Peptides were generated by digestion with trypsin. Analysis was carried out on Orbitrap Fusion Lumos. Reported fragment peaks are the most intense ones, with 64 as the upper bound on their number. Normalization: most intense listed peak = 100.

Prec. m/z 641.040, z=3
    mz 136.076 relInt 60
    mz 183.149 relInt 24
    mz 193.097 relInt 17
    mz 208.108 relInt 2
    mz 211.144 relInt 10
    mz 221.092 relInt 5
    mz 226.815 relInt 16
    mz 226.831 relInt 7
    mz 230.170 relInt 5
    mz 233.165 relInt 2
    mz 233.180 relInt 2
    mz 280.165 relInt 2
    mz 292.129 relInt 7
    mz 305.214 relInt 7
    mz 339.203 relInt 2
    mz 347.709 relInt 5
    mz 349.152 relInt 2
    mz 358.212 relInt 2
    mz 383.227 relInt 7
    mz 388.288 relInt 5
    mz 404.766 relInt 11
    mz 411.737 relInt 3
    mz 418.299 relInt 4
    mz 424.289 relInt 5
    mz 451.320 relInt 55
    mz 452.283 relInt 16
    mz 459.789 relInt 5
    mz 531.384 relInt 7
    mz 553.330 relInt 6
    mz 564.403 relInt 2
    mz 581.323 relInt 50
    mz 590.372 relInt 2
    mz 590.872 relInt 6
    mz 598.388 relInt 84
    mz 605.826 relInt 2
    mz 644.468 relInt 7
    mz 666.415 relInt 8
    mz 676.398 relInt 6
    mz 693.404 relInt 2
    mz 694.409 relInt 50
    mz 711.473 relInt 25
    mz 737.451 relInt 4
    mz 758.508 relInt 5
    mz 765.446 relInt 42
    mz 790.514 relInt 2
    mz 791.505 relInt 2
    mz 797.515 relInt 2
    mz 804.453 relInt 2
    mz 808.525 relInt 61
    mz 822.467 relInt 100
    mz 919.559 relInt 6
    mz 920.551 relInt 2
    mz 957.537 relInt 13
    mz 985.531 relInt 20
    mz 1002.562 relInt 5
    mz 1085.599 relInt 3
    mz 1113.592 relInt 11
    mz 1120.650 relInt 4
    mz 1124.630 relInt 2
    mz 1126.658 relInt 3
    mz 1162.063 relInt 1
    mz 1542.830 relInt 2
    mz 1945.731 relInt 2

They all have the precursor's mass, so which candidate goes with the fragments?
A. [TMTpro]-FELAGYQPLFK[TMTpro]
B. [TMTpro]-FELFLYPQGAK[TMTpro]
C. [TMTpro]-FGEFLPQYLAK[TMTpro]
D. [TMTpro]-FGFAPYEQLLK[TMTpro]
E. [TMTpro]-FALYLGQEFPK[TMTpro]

[TMTpro]-FELAGYQPLFK[TMTpro], choice A. For the b and y ions, the match counts are 12 for A, 4 for B, 2 for C, 3 for D and 2 for E.

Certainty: 99%
Peaks accounted for: {"136.076": "immonium Y", "183.149": "PL-28 internal", "193.097": "GY-28 internal", "211.144": "PL internal", "221.092": "GY internal", "292.129": "YQ internal", "305.214": "tag ion", "339.203": "QPL internal", "349.152": "GYQ internal", "358.212": "PLF internal", "404.766": "y4^2", "424.289": "a1", "451.320": "y1", "452.283": "b1", "553.330": "a2", "581.323": "b2", "598.388": "y2", "666.415": "a3", "676.398": "b3-18", "694.409": "b3", "711.473": "y3", "737.451": "a4", "765.446": "b4", "790.514": "y4-18", "791.505": "y4-17", "804.453": "b5-18", "808.525": "y4", "822.467": "b5", "919.559": "y5-17", "957.537": "a6", "985.531": "b6", "1085.599": "a7", "1113.592": "b7"}